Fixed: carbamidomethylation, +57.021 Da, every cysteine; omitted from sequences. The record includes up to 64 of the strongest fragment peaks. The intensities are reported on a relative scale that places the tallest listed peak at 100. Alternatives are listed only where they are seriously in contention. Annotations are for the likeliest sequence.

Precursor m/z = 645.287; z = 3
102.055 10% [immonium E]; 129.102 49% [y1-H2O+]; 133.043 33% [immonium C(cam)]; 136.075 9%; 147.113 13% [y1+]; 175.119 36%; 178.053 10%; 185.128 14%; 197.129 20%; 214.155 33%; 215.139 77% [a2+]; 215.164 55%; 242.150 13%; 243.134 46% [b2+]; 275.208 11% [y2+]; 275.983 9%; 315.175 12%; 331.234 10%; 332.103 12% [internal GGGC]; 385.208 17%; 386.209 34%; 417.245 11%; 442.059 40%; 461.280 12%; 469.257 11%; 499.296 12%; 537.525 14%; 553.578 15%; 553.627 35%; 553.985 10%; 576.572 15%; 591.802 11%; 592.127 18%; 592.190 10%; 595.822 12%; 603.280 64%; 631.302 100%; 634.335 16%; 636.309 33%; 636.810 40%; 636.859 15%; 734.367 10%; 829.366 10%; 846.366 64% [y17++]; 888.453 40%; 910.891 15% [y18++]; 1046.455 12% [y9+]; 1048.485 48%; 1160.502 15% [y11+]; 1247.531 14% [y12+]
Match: LEGGGCLSGGPEDEGEDKK (confidence 90%)
Mods: only the fixed ones
Chemical formula: C77H124N22O34S
Intensity explained: 30%
Bond coverage: 7 of 18
From protein: ETS domain-containing transcription factor ERF (Erf, P70459)
Residues: 496-514
Organism: Mus musculus
Order not fixed by the main ion series: G3-L7, P11-D17

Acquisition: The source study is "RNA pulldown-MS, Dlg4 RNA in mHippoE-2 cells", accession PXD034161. This sample is of Mus musculus origin. Sample conditions: strain: mHippoE-2; material: hippocampal cell line lysate; extract: RNA pulldown, streptavidin-agarose, biotin elution. Protease for the digest: trypsin. What were the spectra measured on? Q Exactive HF.